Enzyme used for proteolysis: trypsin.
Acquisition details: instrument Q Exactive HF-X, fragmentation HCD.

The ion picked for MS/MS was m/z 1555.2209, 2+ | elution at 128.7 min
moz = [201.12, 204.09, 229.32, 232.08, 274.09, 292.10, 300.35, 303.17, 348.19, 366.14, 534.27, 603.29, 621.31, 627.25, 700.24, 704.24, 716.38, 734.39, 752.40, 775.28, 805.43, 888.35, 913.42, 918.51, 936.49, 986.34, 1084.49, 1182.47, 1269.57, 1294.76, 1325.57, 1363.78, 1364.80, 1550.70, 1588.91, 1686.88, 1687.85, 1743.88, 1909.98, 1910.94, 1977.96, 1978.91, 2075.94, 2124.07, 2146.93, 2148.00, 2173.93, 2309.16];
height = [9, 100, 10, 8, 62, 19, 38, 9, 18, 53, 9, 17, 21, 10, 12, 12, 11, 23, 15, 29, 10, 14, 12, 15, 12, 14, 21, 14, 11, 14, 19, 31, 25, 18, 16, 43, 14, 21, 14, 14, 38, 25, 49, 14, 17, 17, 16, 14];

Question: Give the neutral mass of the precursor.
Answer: The m/z less the proton mass (1.00728), all multiplied by 2, is 3108.427 Da.

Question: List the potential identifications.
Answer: SLFFGSILAPVR(+6.02)S(+79.97)PQGPSPVLAEDS(+79.97)EGEG
Posterior probability: 0.95

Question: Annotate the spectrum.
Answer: 201.12: b2; 348.19: b3; 534.27: b5-H2O; 621.31: b6-H2O; 704.24: y7-H3PO4; 734.39: b7-H2O; 752.40: b7; 775.28: y8-H3PO4; 888.35: y9-H3PO4; 918.51: b9-H2O; 986.34: y9; 1084.49: y11-H3PO4; 1182.47: y11; 1294.76: b12; 1363.78: b13-H3PO4; 1550.70: y16-H3PO4; 1588.91: b15-H3PO4; 1686.88: b15; 1743.88: b16; 1909.98: b18-H2O; 1910.94: b18-NH3; 1978.91: y19-H3PO4; 2075.94: y20-H3PO4; 2173.93: y20

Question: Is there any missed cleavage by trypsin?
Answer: Zero.